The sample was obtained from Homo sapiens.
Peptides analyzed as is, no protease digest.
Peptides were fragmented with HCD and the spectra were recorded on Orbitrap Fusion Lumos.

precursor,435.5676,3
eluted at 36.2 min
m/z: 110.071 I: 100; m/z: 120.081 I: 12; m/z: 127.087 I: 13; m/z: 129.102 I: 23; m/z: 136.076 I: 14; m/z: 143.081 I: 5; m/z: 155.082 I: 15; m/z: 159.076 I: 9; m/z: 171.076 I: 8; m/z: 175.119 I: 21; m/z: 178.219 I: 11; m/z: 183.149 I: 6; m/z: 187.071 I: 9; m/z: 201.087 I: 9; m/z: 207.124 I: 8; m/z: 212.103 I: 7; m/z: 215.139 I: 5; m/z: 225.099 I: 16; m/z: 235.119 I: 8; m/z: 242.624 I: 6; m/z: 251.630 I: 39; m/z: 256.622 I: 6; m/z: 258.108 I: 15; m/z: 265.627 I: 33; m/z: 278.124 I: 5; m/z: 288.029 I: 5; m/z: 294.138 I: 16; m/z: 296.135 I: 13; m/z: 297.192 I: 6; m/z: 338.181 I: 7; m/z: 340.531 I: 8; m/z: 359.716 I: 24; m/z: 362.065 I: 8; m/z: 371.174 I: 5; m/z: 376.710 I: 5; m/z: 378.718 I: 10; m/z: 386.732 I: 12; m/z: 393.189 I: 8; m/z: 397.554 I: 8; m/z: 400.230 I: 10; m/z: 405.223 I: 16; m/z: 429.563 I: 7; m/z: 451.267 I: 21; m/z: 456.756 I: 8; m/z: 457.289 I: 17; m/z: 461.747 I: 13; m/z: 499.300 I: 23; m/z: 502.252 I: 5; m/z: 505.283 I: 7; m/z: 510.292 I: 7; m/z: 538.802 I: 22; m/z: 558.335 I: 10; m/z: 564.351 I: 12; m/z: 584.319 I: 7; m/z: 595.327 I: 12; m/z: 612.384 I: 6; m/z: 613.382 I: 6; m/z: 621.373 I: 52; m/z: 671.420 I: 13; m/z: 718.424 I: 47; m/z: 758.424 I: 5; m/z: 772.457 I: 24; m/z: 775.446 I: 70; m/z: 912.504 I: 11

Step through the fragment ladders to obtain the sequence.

The 3+ precursor ion, m/z 435.5676, has neutral mass 1303.681 Da.

The y ladder begins at 19.018 (water plus a proton) and is read from the C-terminus:
y1 175.119: +156.101 = R
y2 338.181: +163.062 = Y
y3 451.267: +113.086 = L/I
y4 564.351: +113.084 = L/I
y5 621.373: +57.022 = G
y6 718.424: +97.051 = P
y7 775.446: +57.022 = G
y8 912.504: +137.058 = H
Remainder from the last y ion to MH+: 392.18 = a stretch that the mass alone does not identify

The b series goes from the N-terminus, and its starting value is a proton (1.007):
b2 225.099: +224.092 = a gap (could be H + S, in either order)
b3 296.135: +71.036 = A
b4 393.189: +97.054 = P

Putting the steps together: <224.092>APHGPGLLYR. This is not a full sequence. Each L may be isoleucine.

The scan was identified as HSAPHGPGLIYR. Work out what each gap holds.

Gap 224.092 -> HS (224.091)
Whole peptide: calculated 1303.679 Da, measured 1303.681.

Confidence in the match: 99%
Identified fragments: 110.071 = imm H, 127.087 = int(GP-CO), 136.076 = imm Y, 155.082 = int(GP), 159.076 = int(SA), 175.119 = y1, 207.124 = int(PH-CO), 212.103 = int(GPG), 225.099 = b2, 235.119 = int(PH), 256.622 = b5-H2O(2+), 265.627 = b5(2+), 278.124 = b3-H2O, 294.138 = b6(2+), 296.135 = b3, 338.181 = y2, 359.716 = y6(2+), 371.174 = b8(2+), 393.189 = b4, 429.563 = p-H2O(3+), 451.267 = y3, 456.756 = y8(2+), 505.283 = y9(2+), 564.351 = y4, 584.319 = y11(2+), 621.373 = y5, 718.424 = y6, 758.424 = y7-NH3, 775.446 = y7, 912.504 = y8